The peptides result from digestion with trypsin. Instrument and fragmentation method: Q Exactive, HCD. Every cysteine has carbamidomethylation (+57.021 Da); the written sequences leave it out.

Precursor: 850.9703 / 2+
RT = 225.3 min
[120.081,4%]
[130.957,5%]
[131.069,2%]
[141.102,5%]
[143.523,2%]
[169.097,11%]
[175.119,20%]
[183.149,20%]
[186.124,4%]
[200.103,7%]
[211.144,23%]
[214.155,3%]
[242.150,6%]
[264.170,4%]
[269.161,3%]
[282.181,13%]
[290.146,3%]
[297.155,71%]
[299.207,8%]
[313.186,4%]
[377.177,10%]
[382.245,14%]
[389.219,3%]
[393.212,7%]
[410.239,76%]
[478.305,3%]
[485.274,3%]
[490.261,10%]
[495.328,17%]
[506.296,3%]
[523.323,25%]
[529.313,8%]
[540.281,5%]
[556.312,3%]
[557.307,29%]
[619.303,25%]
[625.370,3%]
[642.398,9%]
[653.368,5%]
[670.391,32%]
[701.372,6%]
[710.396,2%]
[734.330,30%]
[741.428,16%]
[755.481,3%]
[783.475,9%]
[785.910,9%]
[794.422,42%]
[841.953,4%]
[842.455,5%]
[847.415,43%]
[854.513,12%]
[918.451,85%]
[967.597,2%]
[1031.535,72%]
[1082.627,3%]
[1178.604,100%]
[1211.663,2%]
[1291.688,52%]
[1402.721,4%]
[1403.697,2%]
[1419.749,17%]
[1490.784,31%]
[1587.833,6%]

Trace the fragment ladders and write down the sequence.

The precursor at m/z 850.9703, charge 2+, has a neutral mass of 1699.926 Da.

y ladder (C-terminus first), start = water + proton (19.018):
y1 175.119: +156.101 = R
y2 290.146: +115.027 = D
y3 377.177: +87.031 = S
y4 490.261: +113.084 = L/I
y5 619.303: +129.042 = E
y6 734.330: +115.027 = D
y7 847.415: +113.085 = L/I
y8 918.451: +71.036 = A
y9 1031.535: +113.084 = L/I
y10 1178.604: +147.069 = F
y11 1291.688: +113.084 = L/I
y12 1419.749: +128.061 = Q
y13 1490.784: +71.035 = A
y14 1587.833: +97.049 = P
MH+ minus the last y ion: 113.10 = L/I

Stepping through the b ions from the N-terminus, beginning from a proton (1.007):
b2 211.144: +210.137 = possibly L/I + P (order not shown)
b3 282.181: +71.037 = A
b4 410.239: +128.058 = Q
b5 523.323: +113.084 = L/I
b6 670.391: +147.068 = F
b7 783.475: +113.084 = L/I
b8 854.513: +71.038 = A
b9 967.597: +113.084 = L/I
b10 1082.627: +115.030 = D
b11 1211.663: +129.036 = E

We match the spectrum to IPAQLFLALDELSDR, calculated mass 1699.914 Da. The ladders do not distinguish L from I.

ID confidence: fairly high, 90%
Assigned peaks: 120.081 = imm. F; 141.102 = int(PA-CO); 169.097 = int(PA); 175.119 = y1; 183.149 = a2; 200.103 = int(AQ); 211.144 = b2; 214.155 = int(QL-CO); 242.150 = int(QL); 264.170 = b3-H2O; 282.181 = b3; 290.146 = y2; 297.155 = int(PAQ); 313.186 = int(AQL); 377.177 = y3; 382.245 = a4; 389.219 = int(QLF); 393.212 = b4-NH3; 410.239 = b4; 490.261 = y4; 495.328 = a5; 506.296 = b5-NH3; 523.323 = b5; 557.307 = int(PAQLF); 619.303 = y5; 642.398 = a6; 653.368 = b6-NH3; 670.391 = b6; 701.372 = y12-H2O++; 734.330 = y6; 755.481 = a7; 783.475 = b7; 785.910 = y14-NH3++; 794.422 = y14++; 841.953 = precursor-H2O++; 842.455 = precursor-NH3++; 847.415 = y7; 854.513 = b8; 918.451 = y8; 967.597 = b9; 1031.535 = y9; 1082.627 = b10; 1178.604 = y10; 1211.663 = b11; 1291.688 = y11; 1402.721 = y12-NH3; 1419.749 = y12; 1490.784 = y13; 1587.833 = y14